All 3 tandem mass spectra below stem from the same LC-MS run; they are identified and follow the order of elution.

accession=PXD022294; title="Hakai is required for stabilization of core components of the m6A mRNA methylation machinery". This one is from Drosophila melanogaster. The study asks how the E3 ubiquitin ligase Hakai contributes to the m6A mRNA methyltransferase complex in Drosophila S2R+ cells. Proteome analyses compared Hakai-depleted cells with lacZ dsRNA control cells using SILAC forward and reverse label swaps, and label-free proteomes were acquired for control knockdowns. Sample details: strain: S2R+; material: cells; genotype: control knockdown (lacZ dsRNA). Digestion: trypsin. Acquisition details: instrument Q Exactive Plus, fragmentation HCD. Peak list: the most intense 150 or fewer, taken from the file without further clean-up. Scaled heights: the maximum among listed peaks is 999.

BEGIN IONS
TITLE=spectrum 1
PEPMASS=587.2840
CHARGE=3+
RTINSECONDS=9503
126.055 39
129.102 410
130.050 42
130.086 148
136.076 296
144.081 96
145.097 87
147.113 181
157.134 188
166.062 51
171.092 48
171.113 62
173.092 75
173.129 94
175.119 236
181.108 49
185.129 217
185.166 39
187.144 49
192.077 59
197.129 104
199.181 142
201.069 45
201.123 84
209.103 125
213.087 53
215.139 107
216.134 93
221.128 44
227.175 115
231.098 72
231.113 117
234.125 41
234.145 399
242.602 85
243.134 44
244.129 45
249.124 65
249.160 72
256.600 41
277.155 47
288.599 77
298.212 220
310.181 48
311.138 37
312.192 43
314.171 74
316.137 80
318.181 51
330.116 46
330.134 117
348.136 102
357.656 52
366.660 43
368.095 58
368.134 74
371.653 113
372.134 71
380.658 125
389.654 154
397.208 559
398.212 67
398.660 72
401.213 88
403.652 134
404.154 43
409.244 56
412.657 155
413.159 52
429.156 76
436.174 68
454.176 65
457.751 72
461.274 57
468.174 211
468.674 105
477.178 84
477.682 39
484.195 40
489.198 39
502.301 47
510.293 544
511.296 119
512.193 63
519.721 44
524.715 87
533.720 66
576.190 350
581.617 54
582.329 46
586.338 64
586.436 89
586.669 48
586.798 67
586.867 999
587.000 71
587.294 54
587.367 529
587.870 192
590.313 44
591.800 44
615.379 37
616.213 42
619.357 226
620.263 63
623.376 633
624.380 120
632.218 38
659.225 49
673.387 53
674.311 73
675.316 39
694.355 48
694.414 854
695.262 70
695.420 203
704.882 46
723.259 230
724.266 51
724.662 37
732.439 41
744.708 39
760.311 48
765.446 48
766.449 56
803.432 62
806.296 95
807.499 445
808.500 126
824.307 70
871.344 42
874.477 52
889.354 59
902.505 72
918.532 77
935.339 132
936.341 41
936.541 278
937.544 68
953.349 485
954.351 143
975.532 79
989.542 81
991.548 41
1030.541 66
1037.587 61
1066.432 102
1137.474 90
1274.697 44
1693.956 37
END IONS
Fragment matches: 147.113 is y1 +K; 234.145 is y2 +S; 397.208 is y3 +Y; 510.293 is y4 +L; 623.376 is y5 +I; 312.192 is y5 2+; 694.414 is y6 +A; 807.499 is y7 +L; 936.541 is y8 +E; 1037.587 is y9 +T; 209.103 is b2 +AH; 372.134 is b3 +M(diox); 429.156 is b4 +G; 576.190 is b5 +M(ox); 288.599 is b5 2+; 723.259 is b6 +F; 824.307 is b7 +T; 412.657 is b7 2+; 953.349 is b8 +E; 477.178 is b8 2+; 1066.432 is b9 +L; 533.720 is b9 2+; 1137.474 is b10 +A; 129.102 is y1-H2O; 130.086 is y1-NH3; 216.134 is y2-H2O; 918.532 is y8-H2O; 512.193 is b5-CH4SO; 760.311 is b7-CH4SO; 806.296 is b7-H2O; 403.652 is b7-H2O 2+; 889.354 is b8-CH4SO; 935.339 is b8-H2O; 468.174 is b8-H2O 2+; 524.715 is b9-H2O 2+; 181.108 is a2; 695.262 is a6; 157.134 is internal LA-CO; 185.129 is internal LA; 199.181 is internal IL-CO; 213.087 is internal TE-H2O; 215.139 is internal EL-CO; 221.128 is internal FT-CO; 227.175 is internal IL; 231.098 is internal TE; 231.113 is internal FT-H2O; 243.134 is internal EL; 249.124 is internal FT; 249.160 is internal LY-CO; 277.155 is internal LY; 298.212 is internal LAI; 314.171 is internal ELA; 368.095 is internal M(diox)GM(ox); 461.274 is internal AILY; 136.076 is immonium Y; 398.212 is y3 isotope; 404.154 is b7-H2O 2+ isotope; 413.159 is b7 2+ isotope; 468.674 is b8-H2O 2+ isotope; 477.682 is b8 2+ isotope; 511.296 is y4 isotope; 624.380 is y5 isotope; 695.420 is y6 isotope; 724.266 is b6 isotope; 808.500 is y7 isotope; 936.341 is b8-H2O isotope; 937.544 is y8 isotope; 954.351 is b8 isotope
Plausible peptides:
* AHM(diox)GM(ox)FTELAILYSK	highly likely, 90%

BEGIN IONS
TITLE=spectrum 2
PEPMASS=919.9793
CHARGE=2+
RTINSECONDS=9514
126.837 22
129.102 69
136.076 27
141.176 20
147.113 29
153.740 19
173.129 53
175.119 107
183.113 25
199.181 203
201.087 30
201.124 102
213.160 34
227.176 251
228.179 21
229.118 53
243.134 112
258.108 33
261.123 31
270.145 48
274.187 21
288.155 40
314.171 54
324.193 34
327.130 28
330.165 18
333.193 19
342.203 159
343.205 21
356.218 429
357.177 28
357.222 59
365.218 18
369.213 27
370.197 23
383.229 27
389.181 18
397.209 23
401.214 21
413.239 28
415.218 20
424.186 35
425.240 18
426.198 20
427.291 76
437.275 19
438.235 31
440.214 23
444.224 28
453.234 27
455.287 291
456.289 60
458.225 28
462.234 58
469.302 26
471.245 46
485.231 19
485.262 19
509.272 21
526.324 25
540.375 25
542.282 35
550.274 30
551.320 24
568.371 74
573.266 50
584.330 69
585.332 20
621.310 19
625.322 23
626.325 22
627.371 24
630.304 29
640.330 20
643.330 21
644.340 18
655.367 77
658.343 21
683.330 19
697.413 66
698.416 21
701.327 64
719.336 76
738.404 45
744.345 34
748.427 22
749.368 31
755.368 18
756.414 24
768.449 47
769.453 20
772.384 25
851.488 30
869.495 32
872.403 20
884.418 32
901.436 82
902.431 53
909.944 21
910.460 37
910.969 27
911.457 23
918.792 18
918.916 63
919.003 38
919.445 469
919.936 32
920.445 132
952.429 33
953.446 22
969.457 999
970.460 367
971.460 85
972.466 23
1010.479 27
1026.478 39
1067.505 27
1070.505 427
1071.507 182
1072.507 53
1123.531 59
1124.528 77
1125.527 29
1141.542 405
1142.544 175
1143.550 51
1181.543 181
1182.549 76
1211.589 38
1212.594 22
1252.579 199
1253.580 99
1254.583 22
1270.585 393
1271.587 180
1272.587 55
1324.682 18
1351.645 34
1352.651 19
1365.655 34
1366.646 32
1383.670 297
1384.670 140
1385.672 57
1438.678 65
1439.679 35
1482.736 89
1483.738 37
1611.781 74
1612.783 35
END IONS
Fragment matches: 175.119 is y1 +R; 274.187 is y2 +V; 630.304 is y4 +C(nem)Q; 744.345 is y5 +N; 872.403 is y6 +Q; 969.457 is y7 +P; 485.231 is y7 2+; 1070.505 is y8 +T; 1141.542 is y9 +A; 1270.585 is y10 +E; 1383.670 is y11 +L; 1482.736 is y12 +V; 1611.781 is y13 +E; 227.176 is b2 +II; 356.218 is b3 +E; 455.287 is b4 +V; 568.371 is b5 +L; 697.413 is b6 +E; 768.449 is b7 +A; 869.495 is b8 +T; 952.429 is y7-NH3; 1123.531 is y9-H2O; 1252.579 is y10-H2O; 1365.655 is y11-H2O; 683.330 is y11-H2O 2+; 437.275 is b4-H2O; 851.488 is b8-H2O; 199.181 is a2; 427.291 is a4; 540.375 is a5; 201.087 is internal EA; 201.124 is internal EV-CO; 213.160 is internal VL; 229.118 is internal EV; 243.134 is internal IE; 270.145 is internal ATP; 314.171 is internal LEA; 324.193 is internal IEV-H2O; 342.203 is internal IEV; 413.239 is internal VLEA; 415.218 is internal LEAT; 471.245 is internal EVLE; 228.179 is b2 isotope; 343.205 is internal IEV isotope; 357.222 is b3 isotope; 456.289 is b4 isotope; 698.416 is b6 isotope; 769.453 is b7 isotope; 970.460 is y7 isotope; 971.460 is y7 2nd isotope; 972.466 is y7 3rd isotope; 1071.507 is y8 isotope; 1072.507 is y8 2nd isotope; 1124.528 is y9-H2O isotope; 1125.527 is y9-H2O 2nd isotope; 1142.544 is y9 isotope; 1143.550 is y9 2nd isotope; 1253.580 is y10-H2O isotope; 1254.583 is y10-H2O 2nd isotope; 1271.587 is y10 isotope; 1272.587 is y10 2nd isotope; 1384.670 is y11 isotope; 1385.672 is y11 2nd isotope; 1483.738 is y12 isotope; 1612.783 is y13 isotope
Plausible peptides:
* IIEVLEATPQNC(nem)QVR selected as M+1	almost certain, 99%

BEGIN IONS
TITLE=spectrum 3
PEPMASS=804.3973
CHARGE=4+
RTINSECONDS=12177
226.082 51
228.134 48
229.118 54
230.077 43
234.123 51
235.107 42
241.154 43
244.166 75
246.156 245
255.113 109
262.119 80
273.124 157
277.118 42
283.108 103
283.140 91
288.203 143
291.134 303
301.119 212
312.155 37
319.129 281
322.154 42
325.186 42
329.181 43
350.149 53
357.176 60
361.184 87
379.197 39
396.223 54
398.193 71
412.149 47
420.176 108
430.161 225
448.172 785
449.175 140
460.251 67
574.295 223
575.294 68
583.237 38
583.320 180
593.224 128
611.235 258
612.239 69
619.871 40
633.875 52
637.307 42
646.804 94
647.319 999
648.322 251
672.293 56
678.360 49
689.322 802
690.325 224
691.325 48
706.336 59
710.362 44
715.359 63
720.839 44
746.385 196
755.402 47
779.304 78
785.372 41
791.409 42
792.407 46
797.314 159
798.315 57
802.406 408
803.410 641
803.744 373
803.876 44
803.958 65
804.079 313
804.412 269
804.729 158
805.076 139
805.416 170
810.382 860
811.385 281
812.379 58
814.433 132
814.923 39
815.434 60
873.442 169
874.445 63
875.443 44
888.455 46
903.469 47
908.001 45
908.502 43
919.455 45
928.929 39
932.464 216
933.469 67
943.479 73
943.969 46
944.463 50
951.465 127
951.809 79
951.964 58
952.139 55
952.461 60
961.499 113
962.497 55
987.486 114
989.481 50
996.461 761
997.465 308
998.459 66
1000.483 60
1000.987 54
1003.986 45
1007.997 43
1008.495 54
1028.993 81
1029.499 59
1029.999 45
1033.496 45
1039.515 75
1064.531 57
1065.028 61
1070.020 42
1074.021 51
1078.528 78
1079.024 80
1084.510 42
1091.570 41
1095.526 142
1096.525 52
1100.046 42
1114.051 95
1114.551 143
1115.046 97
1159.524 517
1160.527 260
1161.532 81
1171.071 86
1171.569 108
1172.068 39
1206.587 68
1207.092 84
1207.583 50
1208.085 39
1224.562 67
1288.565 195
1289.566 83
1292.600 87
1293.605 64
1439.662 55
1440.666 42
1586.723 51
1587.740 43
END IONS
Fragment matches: 246.156 is y2 +AR; 361.184 is y3 +D; 460.251 is y4 +V; 574.295 is y5 +N; 689.322 is y6 +D; 802.406 is y7 +L; 873.442 is y8 +A; 987.486 is y9 +N; 919.455 is y25 3+; 228.134 is b3 +VGA; 357.176 is b4 +E; 715.359 is b7 +TEK; 814.433 is b8 +V; 961.499 is b9 +F; 1292.600 is b12 +SED; 646.804 is b12 2+; 1439.662 is b13 +F; 1586.723 is b14 +F; 1000.483 is b18 2+; 1028.993 is b19 2+ +G; 1078.528 is b20 2+ +V; 1114.051 is b21 2+ +A; 1171.071 is b22 2+ +N; 1206.587 is b23 2+ +A; 672.293 is y6-NH3; 785.372 is y7-NH3; 943.479 is b9-H2O; 329.181 is a4; 575.294 is y5 isotope; 690.325 is y6 isotope; 691.325 is y6 2nd isotope; 803.410 is y7 isotope; 815.434 is b8 isotope; 874.445 is y8 isotope; 875.443 is y8 2nd isotope; 962.497 is b9 isotope; 1000.987 is b18 2+ isotope; 1029.499 is b19 2+ isotope; 1029.999 is b19 2+ 2nd isotope; 1079.024 is b20 2+ isotope; 1114.551 is b21 2+ isotope; 1115.046 is b21 2+ 2nd isotope; 1171.569 is b22 2+ isotope; 1172.068 is b22 2+ 2nd isotope; 1207.092 is b23 2+ isotope; 1207.583 is b23 2+ 2nd isotope; 1208.085 is b23 2+ 3rd isotope; 1293.605 is b12 isotope; 1440.666 is b13 isotope; 1587.740 is b14 isotope
Plausible peptides:
* VGAETEKVFSEDFFGKLDGVANALDNVDAR selected as M+1	almost certain, 99%